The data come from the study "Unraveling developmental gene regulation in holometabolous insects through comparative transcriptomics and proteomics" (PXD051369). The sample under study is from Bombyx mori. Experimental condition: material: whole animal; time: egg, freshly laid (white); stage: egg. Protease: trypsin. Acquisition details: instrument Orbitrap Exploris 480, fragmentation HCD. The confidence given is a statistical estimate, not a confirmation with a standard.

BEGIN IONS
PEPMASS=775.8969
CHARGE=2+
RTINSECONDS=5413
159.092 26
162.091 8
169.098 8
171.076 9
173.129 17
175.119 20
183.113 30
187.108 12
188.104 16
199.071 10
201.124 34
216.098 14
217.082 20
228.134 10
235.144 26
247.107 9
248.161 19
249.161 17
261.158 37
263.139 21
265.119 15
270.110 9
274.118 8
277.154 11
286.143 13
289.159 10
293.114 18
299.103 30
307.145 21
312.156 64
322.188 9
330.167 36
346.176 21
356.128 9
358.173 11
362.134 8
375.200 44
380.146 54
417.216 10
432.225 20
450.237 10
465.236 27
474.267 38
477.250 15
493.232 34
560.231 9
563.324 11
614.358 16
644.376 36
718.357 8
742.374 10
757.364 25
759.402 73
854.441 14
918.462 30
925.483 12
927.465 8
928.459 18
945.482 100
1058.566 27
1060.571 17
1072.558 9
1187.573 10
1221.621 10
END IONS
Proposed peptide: ISEYIWN(deam)GIVNNK - secure
Mods: deamidation on N7 | Elemental formula: C71H107N17O22 | Mass error: +1.0 ppm | Cleavages seen: 9 of 12 | Measured neutral mass: 1549.779 Da | Order not fixed by the main ion series: I1-S2, G8-I9, N12-K13
Fragment matches:
y8	945.482
y7	759.402
b3-H2O	312.156
int SEY	380.146
y3	375.200
y4	474.267
y2	261.158
b3	330.167
y6	644.376
b2	201.124
b4	493.232
b2-H2O	183.113
y9	1058.566
a4	465.236
imm. W	159.092
int SE	217.082
y8-NH3	928.459
int EY	293.114
a2	173.129
int YI-CO	249.161
int EY-CO	265.119
y3-NH3	358.173
int YI	277.154
int SE-H2O	199.071
y10	1221.621
y7-NH3	742.374
int SEY-H2O	362.134